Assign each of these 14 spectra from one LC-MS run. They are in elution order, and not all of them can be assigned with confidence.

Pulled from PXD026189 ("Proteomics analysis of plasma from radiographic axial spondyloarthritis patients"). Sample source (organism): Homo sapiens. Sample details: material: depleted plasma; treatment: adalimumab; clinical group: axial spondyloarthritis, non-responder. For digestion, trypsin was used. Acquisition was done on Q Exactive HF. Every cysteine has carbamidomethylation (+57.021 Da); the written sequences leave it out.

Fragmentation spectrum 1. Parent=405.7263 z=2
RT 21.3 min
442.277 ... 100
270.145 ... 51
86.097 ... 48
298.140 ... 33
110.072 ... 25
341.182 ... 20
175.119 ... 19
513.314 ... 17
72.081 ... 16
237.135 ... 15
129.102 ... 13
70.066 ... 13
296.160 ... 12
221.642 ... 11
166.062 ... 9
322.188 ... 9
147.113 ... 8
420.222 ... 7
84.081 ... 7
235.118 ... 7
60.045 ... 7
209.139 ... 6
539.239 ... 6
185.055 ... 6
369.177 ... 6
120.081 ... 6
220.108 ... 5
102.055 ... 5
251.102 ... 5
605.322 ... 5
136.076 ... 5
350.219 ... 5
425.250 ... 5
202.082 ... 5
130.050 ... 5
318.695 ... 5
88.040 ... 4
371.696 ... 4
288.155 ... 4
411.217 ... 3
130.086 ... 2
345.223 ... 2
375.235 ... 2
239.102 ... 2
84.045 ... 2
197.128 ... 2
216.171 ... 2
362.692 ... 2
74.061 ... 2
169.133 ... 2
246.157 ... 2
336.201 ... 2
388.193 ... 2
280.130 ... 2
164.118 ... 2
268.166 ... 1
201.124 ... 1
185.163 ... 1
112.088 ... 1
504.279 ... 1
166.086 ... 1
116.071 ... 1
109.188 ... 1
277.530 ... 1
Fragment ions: y1 (175.119); y2 (246.157); y3 (345.223); y4 (442.277); y4++ (221.642); y5 (513.314); b2 (185.055); b3 (298.140); b4 (369.177); y4-NH3 (425.250); b3-H2O (280.130); a1 (60.045); a3 (270.145); a4 (341.182); internal PV-CO (169.133); internal PV (197.128); internal APV (268.166); imm(P) (70.066); imm(V) (72.081); imm(L/I) (86.097); imm(R-NH3) (112.088)
Peptide candidates:
1) SD(-18.01)IAPVAR (65%)
2) S(-18.01)DIAPVAR (25%)
Positional isomers that this scan does not fully resolve.

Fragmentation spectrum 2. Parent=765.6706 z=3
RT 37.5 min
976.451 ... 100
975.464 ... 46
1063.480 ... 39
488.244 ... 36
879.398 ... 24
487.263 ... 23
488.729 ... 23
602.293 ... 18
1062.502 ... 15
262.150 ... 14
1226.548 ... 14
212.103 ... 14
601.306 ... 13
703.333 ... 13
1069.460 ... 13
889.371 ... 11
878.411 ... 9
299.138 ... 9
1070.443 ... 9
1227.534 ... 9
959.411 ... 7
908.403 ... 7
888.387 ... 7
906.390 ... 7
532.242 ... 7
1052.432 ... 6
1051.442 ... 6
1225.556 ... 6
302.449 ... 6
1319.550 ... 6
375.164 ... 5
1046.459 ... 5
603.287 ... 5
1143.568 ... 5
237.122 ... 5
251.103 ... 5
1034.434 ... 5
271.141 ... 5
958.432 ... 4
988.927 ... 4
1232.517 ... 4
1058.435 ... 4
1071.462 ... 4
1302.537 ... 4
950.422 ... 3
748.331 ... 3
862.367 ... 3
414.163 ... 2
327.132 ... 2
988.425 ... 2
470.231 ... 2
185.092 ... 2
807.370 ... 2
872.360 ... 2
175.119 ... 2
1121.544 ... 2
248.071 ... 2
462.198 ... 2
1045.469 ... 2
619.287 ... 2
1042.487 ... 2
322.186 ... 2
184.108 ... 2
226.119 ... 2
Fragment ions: y1 (175.119); y2 (262.150); y4 (488.244); y5 (602.293); y7 (879.398); y8 (976.451); y8++ (488.729); y9 (1063.480); y9++ (532.242); y10 (1226.548); b5 (619.287); b6 (748.331); b8 (906.390); b9 (1069.460); b10 (1232.517); b11 (1319.550); y4-H2O (470.231); y7-NH3 (862.367); y8-H2O (958.432); y8-NH3 (959.411); y9-H2O (1045.469); y9-NH3 (1046.459); b8-H2O (888.387); b8-NH3 (889.371); b9-H2O (1051.442); b9-NH3 (1052.432); b11-NH3 (1302.537); internal PN-CO (184.108); internal SP (185.092); internal PN (212.103); internal YS (251.103); internal YY-CO (299.138); internal YY (327.132); internal PNY (375.164); internal YYS (414.163); internal YSPN (462.198)
Peptide candidates:
1) FN(+0.98)KNNEGTYYSPNYNPQ(+0.98)SR (20%)
2) FNKNN(+0.98)EGTYYSPNYNPQ(+0.98)SR (15%)
3) FNKN(+0.98)NEGTYYSPNYNPQ(+0.98)SR (15%)
4) FN(+0.98)KNNEGTYYSPNYN(+0.98)PQSR (15%)
Positional isomers that this scan does not fully resolve.

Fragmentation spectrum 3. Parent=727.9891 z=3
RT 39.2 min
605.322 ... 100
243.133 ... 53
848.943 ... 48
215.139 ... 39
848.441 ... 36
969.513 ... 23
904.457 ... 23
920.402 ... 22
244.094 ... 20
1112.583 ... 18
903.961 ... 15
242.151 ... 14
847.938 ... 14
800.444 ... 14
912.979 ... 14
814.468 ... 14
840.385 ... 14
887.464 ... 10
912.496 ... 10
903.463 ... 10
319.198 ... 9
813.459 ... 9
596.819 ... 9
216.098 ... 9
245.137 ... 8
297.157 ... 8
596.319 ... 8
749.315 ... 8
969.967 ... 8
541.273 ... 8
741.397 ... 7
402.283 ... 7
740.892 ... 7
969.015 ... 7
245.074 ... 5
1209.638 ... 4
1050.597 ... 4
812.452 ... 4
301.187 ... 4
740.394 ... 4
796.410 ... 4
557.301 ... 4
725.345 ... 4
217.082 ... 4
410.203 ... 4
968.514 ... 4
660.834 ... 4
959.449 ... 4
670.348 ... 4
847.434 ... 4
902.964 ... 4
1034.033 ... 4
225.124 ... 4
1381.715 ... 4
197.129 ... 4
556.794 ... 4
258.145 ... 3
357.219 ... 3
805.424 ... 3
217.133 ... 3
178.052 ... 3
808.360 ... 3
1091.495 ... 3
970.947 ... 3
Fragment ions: y6 (749.315); y8 (959.449); y12++ (725.345); y14++ (840.385); y15++ (920.402); b3 (244.094); y2-H2O (258.145); a3 (216.098)
Peptide candidates:
1) GDAVCTESGW(+3.99)RPLPSCEEK (35%)

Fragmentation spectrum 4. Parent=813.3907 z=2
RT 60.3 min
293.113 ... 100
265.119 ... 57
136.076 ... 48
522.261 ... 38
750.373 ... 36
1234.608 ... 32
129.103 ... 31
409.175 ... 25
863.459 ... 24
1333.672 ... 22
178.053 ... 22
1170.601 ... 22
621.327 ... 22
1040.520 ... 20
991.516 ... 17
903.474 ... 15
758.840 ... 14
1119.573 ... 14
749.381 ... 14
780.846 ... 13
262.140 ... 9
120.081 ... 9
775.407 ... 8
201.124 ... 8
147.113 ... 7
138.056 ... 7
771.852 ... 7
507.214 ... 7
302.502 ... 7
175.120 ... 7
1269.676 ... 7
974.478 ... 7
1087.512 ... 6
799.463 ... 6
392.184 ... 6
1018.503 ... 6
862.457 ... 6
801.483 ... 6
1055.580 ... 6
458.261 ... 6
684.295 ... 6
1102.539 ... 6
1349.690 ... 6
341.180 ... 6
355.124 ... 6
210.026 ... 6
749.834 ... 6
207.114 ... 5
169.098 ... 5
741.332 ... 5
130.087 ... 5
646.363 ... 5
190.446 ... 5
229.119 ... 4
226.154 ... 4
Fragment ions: y1 (147.113); y2 (262.140); y3 (409.175); y4 (522.261); y5 (621.327); y6 (750.373); y7 (863.459); y8 (991.516); y9 (1119.573); y10 (1234.608); y11 (1333.672); b2 (293.113); b3 (392.184); b4 (507.214); y1-H2O (129.103); y1-NH3 (130.087); y4-CH4SO (458.261); y7-CH4SO (799.463); y8-NH3 (974.478); y9-CH4SO (1055.580); y9-NH3 (1102.539); y10-CH4SO (1170.601); y11-CH4SO (1269.676); b9-NH3 (1087.512); a2 (265.119); internal EV-CO (201.124); internal EV (229.119); imm(Y) (136.076)
Peptide candidates:
1) YEVDQQIQ(+0.98)VLM(+15.99)DK (98%)
Matched intensity: 72%
Order not shown by the fragments: Y1-E2

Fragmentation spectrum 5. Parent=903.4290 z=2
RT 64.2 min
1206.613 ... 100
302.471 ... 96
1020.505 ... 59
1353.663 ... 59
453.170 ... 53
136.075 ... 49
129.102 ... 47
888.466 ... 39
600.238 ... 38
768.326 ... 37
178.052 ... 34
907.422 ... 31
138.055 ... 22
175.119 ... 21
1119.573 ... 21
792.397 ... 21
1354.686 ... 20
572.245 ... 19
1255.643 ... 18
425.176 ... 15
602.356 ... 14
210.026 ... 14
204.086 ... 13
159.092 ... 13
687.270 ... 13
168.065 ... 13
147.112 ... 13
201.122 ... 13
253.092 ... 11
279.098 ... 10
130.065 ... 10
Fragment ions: y1 (175.119); y6 (792.397); y7 (907.422); y8 (1020.505); y9 (1119.573); y10 (1206.613); y11 (1353.663); b4 (453.170); b5 (600.238); b6 (687.270); b7-H2O (768.326); a4 (425.176); a5 (572.245); internal DH (253.092)
Peptide candidates:
1) AEDHFSVIDFNQ(+0.98)NIR (65%)
2) AEDHFSVIDFN(+0.98)QNIR (25%)
3) AEDHFSVIDFNQN(+0.98)IR (5%)
Positional isomers that this scan does not fully resolve.

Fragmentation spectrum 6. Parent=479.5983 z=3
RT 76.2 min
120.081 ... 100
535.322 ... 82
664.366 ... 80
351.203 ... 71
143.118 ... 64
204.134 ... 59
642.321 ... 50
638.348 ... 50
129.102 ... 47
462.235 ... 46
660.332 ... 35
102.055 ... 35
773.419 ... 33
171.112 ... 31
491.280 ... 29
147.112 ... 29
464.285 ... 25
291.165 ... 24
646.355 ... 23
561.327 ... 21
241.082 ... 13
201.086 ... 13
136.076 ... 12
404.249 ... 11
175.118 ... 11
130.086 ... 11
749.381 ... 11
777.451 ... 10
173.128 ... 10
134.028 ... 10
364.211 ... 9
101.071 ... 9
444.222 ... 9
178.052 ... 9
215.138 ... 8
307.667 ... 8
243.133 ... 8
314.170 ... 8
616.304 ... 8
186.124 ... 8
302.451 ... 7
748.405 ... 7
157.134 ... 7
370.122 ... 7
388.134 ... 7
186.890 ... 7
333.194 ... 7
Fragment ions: y1 (147.112); y2 (204.134); y3 (351.203); y4 (464.285); y5 (535.322); y6 (664.366); y7 (777.451); b2 (186.124); b3 (333.194); b4 (462.235); b6 (660.332); b7 (773.419); y1-H2O (129.102); y1-NH3 (130.086); y6-H2O (646.355); b4-H2O (444.222); b6-H2O (642.321); internal EA (201.086); internal TL (215.138); internal LE (243.133); internal LEA (314.170); imm(E) (102.055); imm(F) (120.081)
Peptide candidates:
1) KGFEPTLEALFGK (99%)
Matched intensity: 68%
Order not shown by the fragments: K1-G2, P5-T6

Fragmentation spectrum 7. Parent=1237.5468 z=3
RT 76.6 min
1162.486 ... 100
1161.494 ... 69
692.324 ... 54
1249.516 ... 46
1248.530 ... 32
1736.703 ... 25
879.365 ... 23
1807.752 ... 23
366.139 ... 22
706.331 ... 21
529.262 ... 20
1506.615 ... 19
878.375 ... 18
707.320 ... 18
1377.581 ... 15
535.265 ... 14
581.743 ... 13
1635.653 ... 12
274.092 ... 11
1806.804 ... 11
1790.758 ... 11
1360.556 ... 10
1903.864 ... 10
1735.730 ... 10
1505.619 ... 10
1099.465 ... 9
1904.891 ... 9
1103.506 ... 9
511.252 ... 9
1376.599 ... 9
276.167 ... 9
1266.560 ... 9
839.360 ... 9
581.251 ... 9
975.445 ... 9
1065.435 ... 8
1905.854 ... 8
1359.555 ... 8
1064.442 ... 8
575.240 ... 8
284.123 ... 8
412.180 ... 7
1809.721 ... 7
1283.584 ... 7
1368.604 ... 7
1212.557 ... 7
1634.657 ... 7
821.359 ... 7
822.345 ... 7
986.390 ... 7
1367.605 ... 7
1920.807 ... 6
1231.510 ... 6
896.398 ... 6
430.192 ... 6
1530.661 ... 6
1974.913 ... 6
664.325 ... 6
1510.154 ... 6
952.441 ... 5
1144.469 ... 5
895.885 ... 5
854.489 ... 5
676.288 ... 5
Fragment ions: y2 (276.167); y4 (535.265); y6 (706.331); y7 (821.359); y8 (878.375); y10 (1064.442); y11 (1161.494); y11++ (581.251); y12 (1248.530); y13 (1377.581); y14 (1506.615); y15 (1635.653); y16 (1736.703); y17 (1807.752); y18 (1920.807); y24++ (1368.604); y27++ (1510.154); b4 (430.192); b5 (529.262); b6 (692.324); b9 (975.445); b10 (1103.506); b11 (1266.560); b12 (1367.605); b13 (1530.661); b14++ (839.360); b15++ (895.885); b16 (1903.864); b16++ (952.441); b17 (1974.913); y11-NH3 (1144.469); y12-NH3 (1231.510); y13-H2O (1359.555); y13-NH3 (1360.556); b4-H2O (412.180); b5-H2O (511.252); b11-NH3 (1249.516); a6 (664.325); internal PGE (284.123)
Peptide candidates:
1) ADDKVYPGEQYTYM(+15.99)LLATEEQ(+0.98)SPGEGDGNCVTR (75%)
2) ADDKVYPGEQYTYM(+15.99)LLATEEQSPGEGDGN(+0.98)CVTR (15%)
Positional isomers that this scan does not fully resolve.

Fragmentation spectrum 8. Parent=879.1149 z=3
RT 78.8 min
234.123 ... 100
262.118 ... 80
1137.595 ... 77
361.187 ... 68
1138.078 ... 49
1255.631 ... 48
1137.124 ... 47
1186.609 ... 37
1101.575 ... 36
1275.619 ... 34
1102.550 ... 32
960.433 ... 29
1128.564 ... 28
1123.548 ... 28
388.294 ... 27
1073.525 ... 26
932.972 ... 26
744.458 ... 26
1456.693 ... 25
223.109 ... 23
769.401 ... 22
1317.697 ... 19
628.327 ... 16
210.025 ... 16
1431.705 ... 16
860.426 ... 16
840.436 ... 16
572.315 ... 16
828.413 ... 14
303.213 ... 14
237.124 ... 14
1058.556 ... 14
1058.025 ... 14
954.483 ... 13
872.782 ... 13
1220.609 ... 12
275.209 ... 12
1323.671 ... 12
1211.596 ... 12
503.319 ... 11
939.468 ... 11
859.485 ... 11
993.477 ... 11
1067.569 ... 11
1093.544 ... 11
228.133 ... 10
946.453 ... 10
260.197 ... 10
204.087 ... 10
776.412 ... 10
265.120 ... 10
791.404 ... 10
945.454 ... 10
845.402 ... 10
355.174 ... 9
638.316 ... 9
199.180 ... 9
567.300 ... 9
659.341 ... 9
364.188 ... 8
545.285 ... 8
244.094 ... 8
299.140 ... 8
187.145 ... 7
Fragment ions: -
Peptide candidates: no peptide assigned

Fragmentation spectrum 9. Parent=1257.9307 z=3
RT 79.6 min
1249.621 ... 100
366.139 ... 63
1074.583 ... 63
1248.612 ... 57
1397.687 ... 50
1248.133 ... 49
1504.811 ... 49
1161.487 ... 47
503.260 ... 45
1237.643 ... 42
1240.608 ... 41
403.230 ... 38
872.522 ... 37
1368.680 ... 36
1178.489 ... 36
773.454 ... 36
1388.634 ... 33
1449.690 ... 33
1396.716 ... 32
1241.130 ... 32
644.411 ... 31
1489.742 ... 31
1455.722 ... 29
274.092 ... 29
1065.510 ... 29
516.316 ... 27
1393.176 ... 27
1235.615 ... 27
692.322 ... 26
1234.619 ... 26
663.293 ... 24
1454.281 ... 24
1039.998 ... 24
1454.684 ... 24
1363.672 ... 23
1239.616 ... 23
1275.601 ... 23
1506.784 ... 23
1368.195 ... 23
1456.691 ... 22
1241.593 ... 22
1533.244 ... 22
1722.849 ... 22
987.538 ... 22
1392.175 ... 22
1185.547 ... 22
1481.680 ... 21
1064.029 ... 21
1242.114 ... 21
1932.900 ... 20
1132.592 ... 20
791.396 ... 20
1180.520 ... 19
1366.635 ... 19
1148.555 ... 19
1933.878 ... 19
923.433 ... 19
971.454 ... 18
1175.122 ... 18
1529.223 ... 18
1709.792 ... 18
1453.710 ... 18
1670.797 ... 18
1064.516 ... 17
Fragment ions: y7 (791.396); y10 (1148.555); y13 (1456.691); y17 (1933.878); b11-NH3 (1234.619); b27-H2O++ (1481.680); b11-NH3 isotope (1235.615)
Peptide candidates:
1) RGVLKELPDQDGDVTVN(+0.98)FENSNGHM(+15.99)IPIGEESTR as its M+1 isotope (25%)
2) RGVLKELPDQDGDVTVNFENSN(+0.98)GHM(+15.99)IPIGEESTR as its M+1 isotope (10%)
3) RGVLKELPDQ(+0.98)DGDVTVNFENSNGHM(+15.99)IPIGEESTR as its M+1 isotope (5%)
4) RGVLKELPDQDGDVTVNFENSNGHM(+15.99)IPIGEESTR as its M+2 isotope (5%)
The extra dalton could be deamidation or an isotope peak.

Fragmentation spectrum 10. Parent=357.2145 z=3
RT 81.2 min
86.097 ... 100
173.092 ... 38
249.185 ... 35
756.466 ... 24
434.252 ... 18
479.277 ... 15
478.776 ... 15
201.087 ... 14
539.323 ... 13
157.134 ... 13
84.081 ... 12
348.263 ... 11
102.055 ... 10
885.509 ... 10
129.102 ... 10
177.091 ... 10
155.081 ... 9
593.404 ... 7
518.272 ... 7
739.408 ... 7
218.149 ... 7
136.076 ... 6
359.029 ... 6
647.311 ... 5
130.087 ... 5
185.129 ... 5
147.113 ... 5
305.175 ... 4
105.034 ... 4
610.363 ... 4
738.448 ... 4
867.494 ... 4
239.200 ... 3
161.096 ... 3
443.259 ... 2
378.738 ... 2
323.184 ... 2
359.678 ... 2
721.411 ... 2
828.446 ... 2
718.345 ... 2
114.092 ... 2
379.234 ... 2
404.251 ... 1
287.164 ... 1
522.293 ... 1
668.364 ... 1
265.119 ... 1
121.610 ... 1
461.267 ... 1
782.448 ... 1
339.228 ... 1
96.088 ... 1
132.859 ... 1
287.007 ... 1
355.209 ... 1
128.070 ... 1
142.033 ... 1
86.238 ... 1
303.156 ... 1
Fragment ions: -
Peptide candidates: no confident match

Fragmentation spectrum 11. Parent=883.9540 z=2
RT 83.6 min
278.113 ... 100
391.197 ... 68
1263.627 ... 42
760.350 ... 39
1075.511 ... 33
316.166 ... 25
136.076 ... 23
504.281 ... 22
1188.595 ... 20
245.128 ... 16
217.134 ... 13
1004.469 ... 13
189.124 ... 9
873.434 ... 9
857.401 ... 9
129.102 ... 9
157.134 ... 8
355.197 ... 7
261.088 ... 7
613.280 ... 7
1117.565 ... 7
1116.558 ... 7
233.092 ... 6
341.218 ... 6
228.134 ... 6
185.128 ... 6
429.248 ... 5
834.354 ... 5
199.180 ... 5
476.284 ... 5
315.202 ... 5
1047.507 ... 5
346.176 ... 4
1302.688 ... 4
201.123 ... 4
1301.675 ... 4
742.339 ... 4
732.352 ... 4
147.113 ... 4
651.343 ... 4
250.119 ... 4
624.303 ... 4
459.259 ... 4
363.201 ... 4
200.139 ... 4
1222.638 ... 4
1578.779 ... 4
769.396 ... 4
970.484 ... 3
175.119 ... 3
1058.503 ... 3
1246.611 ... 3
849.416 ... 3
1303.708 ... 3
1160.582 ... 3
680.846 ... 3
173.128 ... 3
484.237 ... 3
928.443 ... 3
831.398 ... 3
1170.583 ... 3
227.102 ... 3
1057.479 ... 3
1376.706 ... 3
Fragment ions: y2 (189.124); y6 (651.343); y12 (1376.706); b2 (278.113); b3 (391.197); b4 (504.281); b9 (1116.558); b10 (1263.627); b11++ (680.846); b13 (1578.779); b2-NH3 (261.088); b8-NH3 (970.484); b10-NH3 (1246.611); a2 (250.119); a3 (363.201); a4 (476.284); internal AL-CO (157.134); internal AL (185.128); internal NI-CO (200.139); internal FP-CO (217.134); internal PE (227.102); internal NI (228.134); internal FP (245.128); internal PFA (316.166); internal NIL (341.218); internal PEK (355.197); internal PFAL (429.248); internal PEKE (484.237); internal PEKEE (613.280); internal PEKEEF (760.350); imm(Y) (136.076); b9 isotope (1117.565)
Peptide candidates:
1) YNILPEKEEFPFALG (99%)
Matched intensity: 71%
Order not shown by the fragments: Y1-N2, P5-E9, F12-A13, L14-G15

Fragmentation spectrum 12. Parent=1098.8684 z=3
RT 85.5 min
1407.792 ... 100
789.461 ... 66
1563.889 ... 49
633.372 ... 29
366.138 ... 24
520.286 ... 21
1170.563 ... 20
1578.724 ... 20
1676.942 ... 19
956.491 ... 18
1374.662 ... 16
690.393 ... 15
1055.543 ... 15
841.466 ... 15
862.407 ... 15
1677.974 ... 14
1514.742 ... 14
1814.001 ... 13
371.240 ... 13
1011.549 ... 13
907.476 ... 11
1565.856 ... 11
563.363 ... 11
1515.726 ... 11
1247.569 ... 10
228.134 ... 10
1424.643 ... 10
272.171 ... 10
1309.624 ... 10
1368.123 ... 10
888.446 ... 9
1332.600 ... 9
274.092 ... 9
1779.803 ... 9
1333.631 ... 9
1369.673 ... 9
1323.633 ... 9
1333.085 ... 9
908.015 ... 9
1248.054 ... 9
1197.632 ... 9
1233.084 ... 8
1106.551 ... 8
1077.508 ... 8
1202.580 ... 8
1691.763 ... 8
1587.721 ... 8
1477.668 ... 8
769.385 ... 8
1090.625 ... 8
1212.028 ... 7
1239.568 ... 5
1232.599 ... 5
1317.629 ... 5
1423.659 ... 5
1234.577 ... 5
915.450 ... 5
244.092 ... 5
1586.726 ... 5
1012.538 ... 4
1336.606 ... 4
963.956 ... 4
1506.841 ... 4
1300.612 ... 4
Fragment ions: y4 (563.363); y6 (841.466); y7 (956.491); y8 (1055.543); y9 (1170.563); y10 (1317.629); y11 (1374.662); y13 (1578.724); y21++ (1234.577); b12 (1369.673); y10-NH3 (1300.612); y21-CH4SO++ (1202.580); b11-NH3 (1239.568)
Peptide candidates:
1) NVKENIQ(+0.98)DNISLFSLGM(+15.99)GFDVDYDFLKR (40%)
2) NVKEN(+0.98)IQDNISLFSLGM(+15.99)GFDVDYDFLKR (25%)
3) N(+0.98)VKENIQDNISLFSLGM(+15.99)GFDVDYDFLKR (15%)
Positional isomers that this scan does not fully resolve.

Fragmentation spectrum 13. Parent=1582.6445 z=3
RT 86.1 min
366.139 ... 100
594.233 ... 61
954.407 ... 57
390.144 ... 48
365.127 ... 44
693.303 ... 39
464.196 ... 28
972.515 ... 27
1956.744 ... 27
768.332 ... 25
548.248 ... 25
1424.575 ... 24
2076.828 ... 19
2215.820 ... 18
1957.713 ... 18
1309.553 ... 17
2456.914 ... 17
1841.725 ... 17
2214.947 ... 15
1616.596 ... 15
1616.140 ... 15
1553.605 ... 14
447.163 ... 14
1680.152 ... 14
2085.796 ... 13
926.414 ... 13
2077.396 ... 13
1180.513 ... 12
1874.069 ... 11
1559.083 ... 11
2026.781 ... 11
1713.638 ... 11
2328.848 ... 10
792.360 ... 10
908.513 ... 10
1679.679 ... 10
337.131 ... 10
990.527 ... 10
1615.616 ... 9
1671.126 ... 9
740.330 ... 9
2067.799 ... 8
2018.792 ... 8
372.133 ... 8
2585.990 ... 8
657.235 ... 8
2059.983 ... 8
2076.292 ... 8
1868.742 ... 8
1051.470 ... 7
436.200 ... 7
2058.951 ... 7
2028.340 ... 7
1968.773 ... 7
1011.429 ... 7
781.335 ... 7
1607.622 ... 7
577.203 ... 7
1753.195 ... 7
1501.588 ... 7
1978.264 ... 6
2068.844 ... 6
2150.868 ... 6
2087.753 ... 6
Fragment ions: y3 (390.144); y4 (447.163); y5 (594.233); y6 (693.303); y7 (792.360); b6 (768.332); b7 (954.407); b8 (1051.470); b9 (1180.513); b10 (1309.553); b11 (1424.575); b12 (1553.605); b13 (1713.638); b14 (1841.725); b15 (1956.744); b16 (2085.796); b18 (2328.848); b19 (2456.914); b23++ (1501.588); b24++ (1559.083); b25++ (1615.616); b27++ (1679.679); b28++ (1753.195); b33++ (2026.781); y3-H2O (372.133); y5-NH3 (577.203); b16-H2O (2067.799); b27-NH3++ (1671.126); b32-NH3++ (1968.773); a6 (740.330); a7 (926.414); internal FGC (365.127); internal VFGC (464.196)
Peptide candidates:
1) DTWVEHWPEEDECQDEENQKQCQ(+0.98)DLGAFTESMVVFGCPN as its M+1 isotope (60%)
2) DTWVEHWPEEDECQDEENQ(+0.98)KQCQDLGAFTESMVVFGCPN as its M+1 isotope (20%)

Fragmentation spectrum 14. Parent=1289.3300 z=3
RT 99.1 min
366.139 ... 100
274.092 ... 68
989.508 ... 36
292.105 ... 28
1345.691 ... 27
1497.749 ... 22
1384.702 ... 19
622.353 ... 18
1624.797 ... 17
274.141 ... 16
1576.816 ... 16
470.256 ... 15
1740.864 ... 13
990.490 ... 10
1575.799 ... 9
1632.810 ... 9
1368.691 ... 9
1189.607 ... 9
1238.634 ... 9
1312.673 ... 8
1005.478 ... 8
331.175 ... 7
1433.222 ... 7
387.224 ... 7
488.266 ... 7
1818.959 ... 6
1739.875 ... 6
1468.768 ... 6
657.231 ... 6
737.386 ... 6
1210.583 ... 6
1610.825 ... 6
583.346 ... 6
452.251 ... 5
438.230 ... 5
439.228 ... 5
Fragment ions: y3 (438.230); y5 (622.353); y6 (737.386); y13 (1384.702); y17 (1818.959); y23++ (1238.634); y25++ (1368.691); y26++ (1433.222); y27++ (1468.768); b3 (274.141); b4 (387.224); b5 (488.266); y30-NH3++ (1624.797); b5-H2O (470.256); b6-H2O (583.346)
Peptide candidates:
1) SSVITLNTNAELFNQ(+0.98)SDIVAHLLSSSSSVIDALQYK (35%)
2) SSVITLNTNAELFN(+0.98)QSDIVAHLLSSSSSVIDALQYK (30%)
3) SSVITLNTNAELFNQSDIVAHLLSSSSSVIDALQYK as its M+1 isotope (10%)
4) SSVITLN(+0.98)TNAELFNQSDIVAHLLSSSSSVIDALQYK (5%)